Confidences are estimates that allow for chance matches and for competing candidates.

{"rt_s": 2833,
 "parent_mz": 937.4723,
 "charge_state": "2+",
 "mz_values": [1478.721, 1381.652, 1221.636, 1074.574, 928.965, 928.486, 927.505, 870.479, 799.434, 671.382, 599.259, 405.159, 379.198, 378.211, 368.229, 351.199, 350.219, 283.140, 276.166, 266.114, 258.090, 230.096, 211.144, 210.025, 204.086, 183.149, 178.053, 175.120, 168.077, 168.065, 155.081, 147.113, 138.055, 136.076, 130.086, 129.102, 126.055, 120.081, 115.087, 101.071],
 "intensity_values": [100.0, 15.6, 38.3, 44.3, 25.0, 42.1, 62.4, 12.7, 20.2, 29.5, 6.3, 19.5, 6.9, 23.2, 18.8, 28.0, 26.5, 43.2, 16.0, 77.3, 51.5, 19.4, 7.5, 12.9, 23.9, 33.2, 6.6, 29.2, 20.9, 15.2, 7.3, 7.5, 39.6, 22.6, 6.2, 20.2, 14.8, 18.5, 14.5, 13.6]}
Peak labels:
- y13, 1478.721
- b3-NH3, 266.114
- y9, 927.505
- int. PC[+57.0215], 258.090
- y10, 1074.574
- b3, 283.140
- prec-H2O++, 928.486
- y11, 1221.636
- int. PL-CO, 183.149
- y6, 671.382
- y1, 175.120
- prec-NH3++, 928.965
- b4-H2O, 378.211
- b2-H2O, 168.077
- y7, 799.434
- int. PC[+57.0215]F, 405.159
- int. PC[+57.0215]-CO, 230.096
- immonium F, 120.081
- y2, 276.166
- y12, 1381.652
- a1, 101.071
- y8, 870.479
- int. PL, 211.144
- int. GP, 155.081
- b4-NH3, 379.198
Likeliest peptide: QGPLPC[+57.0215]FFGAQGPQITR
Posterior probability: 99%
Close rivals: -
Modified residues: carbamidomethylation on C6
Calculated monoisotopic mass: 1872.9305 Da
Cleavages seen: 11 of 16
Measured neutral mass: 1872.930 Da

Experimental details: Source organism: Homo sapiens. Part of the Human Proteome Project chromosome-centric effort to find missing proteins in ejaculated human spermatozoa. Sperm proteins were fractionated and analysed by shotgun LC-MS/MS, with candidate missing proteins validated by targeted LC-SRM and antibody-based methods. Sample details: material: ejaculated spermatozoa. Digestion protease: trypsin. The experiment used HCD for fragmentation.